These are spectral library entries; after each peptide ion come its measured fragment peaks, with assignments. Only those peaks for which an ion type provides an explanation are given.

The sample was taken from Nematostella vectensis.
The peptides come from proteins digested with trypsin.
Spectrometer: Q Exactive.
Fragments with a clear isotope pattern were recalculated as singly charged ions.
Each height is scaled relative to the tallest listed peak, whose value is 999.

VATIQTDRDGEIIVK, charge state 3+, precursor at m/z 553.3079
(1487.805,999) y13
(129.102,680) y1-H2O
(1558.845,579) y14
(147.113,485) y1
(1273.670,485) y11
(143.118,376) a2
(171.113,307) b2
(130.086,260) y1-NH3
(1386.760,197) y12
(246.181,190) y2
(1540.836,162) y14-H2O
(1145.621,133) y10
(1256.655,124) y11-NH3
Confidence: 0.99

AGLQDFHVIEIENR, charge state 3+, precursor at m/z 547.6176
(120.081,999) imm F
(1382.675,760) y11-NH3
(773.414,539) y6
(872.480,335) y7
(660.324,237) y5
(175.119,236) y1
(1399.685,212) y11
(1569.803,190) y13
(531.285,175) y4
(289.161,155) y2
(505.273,143) y8++
(418.204,120) y3
(242.150,119) b3
(1009.541,101) y8
(400.163,49) int. DFH
(636.826,44) y10++ isotope
(636.318,44) y10++
(129.066,36) b2
Confidence: 0.99